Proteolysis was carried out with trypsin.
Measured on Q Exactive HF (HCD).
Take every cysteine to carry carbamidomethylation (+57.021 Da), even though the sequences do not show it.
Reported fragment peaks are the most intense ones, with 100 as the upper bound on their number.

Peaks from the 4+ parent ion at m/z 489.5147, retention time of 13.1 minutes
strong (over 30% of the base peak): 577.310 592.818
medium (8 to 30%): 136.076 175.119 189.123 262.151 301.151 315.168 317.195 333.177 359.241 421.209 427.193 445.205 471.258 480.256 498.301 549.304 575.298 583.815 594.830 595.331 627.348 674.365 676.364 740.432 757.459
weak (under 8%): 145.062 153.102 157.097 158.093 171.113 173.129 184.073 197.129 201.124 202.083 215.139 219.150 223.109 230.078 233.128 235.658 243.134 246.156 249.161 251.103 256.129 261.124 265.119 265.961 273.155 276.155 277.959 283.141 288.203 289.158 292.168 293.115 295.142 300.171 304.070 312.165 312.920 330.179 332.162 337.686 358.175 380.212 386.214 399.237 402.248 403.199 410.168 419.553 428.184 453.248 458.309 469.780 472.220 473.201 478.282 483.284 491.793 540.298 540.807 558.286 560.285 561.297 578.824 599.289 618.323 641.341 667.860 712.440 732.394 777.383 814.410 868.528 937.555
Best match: LREVELKNDSPPPYAAR, probability 99%
Molecular formula: C86H139N25O27
Monoisotopic mass: 1954.0272 Da
Share of listed intensity explained: 60%
Bond coverage: 14 of 16
Residues whose order the peaks leave open: L1-E3
Assigned peaks:
| m/z | ion |
|---|---|
| 136.08 | imm(Y) |
| 158.09 | y1-NH3 |
| 175.12 | y1 |
| 202.08 | internal ND-CO |
| 215.14 | internal EL-CO |
| 230.08 | internal ND |
| 233.13 | internal PY-CO |
| 243.13 | internal EL |
| 246.16 | y2 |
| 261.12 | internal PY |
| 289.16 | y5^2+ |
| 292.17 | internal PPP |
| 300.17 | y3-NH3 |
| 317.20 | y3 |
| 332.16 | internal PYA |
| 337.69 | y6^2+ |
| 358.18 | internal KND |
| 386.21 | y7^2+ |
| 399.24 | b3 |
| 403.20 | internal PYAA |
| 421.21 | y8-NH3^2+ |
| 445.21 | internal KNDS |
| 471.26 | internal LKND |
| 480.26 | y4 |
| 483.28 | b8-NH3^2+ |
| 491.79 | b8^2+ |
| 498.30 | b4 |
| 540.30 | b9-H2O^2+ |
| 549.30 | b9^2+ |
| 560.29 | y5-NH3 |
| 577.31 | y5 |
| 583.82 | b10-H2O^2+ |
| 592.82 | b10^2+ |
| 627.35 | b5 |
| 641.34 | b11^2+ |
| 674.37 | y6 |
| 712.44 | a6 |
| 740.43 | b6 |
| 868.53 | b7 |